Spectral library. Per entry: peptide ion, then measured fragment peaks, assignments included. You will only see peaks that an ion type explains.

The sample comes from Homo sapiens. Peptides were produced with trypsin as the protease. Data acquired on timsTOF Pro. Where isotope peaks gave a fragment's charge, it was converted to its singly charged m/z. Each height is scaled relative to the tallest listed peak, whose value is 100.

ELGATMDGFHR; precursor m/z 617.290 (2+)
991.446; 100 y9
762.334; 94 y6
863.387; 82 y7
631.295; 75 y5
454.230; 20 b5-H2O
371.190; 17 b4
353.179; 14 b4-H2O
282.147; 14 b3-H2O
614.267; 11 y5-NH3
934.413; 11 y8
423.192; 9 y7-H2O(2+)
700.290; 7 b7-H2O
904.394; 7 b9-H2O
Probability: 0.99

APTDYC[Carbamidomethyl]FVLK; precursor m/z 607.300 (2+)
1142.553; 100 y9
1045.509; 55 y8
708.262; 10 b6
944.455; 10 y7
385.173; 9 b4
637.231; 7 internal PTDYC[Carbamidomethyl]
260.194; 7 y2
954.408; 5 b8
666.364; 5 y5
Probability: 0.99